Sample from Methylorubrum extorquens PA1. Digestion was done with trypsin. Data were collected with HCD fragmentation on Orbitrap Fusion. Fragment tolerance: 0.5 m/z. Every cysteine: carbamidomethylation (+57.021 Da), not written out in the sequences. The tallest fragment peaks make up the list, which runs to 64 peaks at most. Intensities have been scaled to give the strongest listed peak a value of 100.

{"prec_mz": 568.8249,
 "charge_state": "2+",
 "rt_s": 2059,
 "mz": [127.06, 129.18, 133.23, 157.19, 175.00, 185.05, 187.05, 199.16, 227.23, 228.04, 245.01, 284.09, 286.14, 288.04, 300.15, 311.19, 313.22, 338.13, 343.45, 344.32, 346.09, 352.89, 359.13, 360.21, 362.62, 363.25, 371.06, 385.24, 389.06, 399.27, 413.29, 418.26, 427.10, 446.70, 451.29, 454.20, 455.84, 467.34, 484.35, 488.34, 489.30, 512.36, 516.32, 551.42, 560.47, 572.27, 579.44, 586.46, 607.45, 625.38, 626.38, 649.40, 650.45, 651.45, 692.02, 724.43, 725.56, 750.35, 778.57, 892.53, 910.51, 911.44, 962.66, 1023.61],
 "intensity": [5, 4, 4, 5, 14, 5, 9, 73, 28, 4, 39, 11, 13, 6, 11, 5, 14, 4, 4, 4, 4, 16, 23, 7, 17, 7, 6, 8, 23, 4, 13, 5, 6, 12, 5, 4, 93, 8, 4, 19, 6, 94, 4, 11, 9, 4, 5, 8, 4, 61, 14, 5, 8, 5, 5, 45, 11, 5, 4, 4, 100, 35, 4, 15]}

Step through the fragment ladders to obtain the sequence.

Converting the precursor at m/z 568.8249 (2+) to neutral mass gives 1135.635 Da.

y fragments, read from the C-terminus, starting with one water and one proton (19.018):
y 359.13: +340.11 = a gap, not read here
y 488.34: +129.21 = E
y 625.38: +137.04 = H
y 724.43: +99.05 = V
y 910.51: +186.08 = a gap that may be W, or A + D, or E + G, or S + V (this step gives no order)
y 1023.61: +113.10 = L/I
From the final y ion to the full peptide (MH+): 113.03 = L/I

Here is the b series, read from the N-terminus and starting from a proton (1.007):
b2 227.23: +226.22 = a gap that may be E + P, or L/I + L/I (this step gives no order)
b3 284.09: +56.86 = G
b4 413.29: +129.20 = E
b5 512.36: +99.07 = V
b6 649.40: +137.04 = H
b7 778.57: +129.17 = E
b9 962.66: +184.09 = a gap that may be A + L/I, or P + S (this step gives no order)
Difference between MH+ less water and the last b ion: 155.97 = R

Together the steps give LLGEVHE<184.09>R, with each open stretch written as its mass. L stands for leucine or isoleucine, which have the same mass.

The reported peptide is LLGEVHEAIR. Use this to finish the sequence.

The gap of 184.09 is AI, calculated 184.121.
The peptide's calculated mass is 1135.635 Da.

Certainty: 99%
Assigned peaks:
359.13 y3
488.34 y4
625.38 y5
313.22 y5^2+
724.43 y6
362.62 y6^2+
910.51 y8
455.84 y8^2+
1023.61 y9
227.23 b2
284.09 b3
413.29 b4
512.36 b5
649.40 b6
778.57 b7
962.66 b9
157.19 y1-H2O
607.45 y5-H2O
892.53 y8-H2O
199.16 a2
385.24 a4
484.35 a5
360.21 y3 M+1
489.30 y4 M+1
626.38 y5 M+1
725.56 y6 M+1
911.44 y8 M+1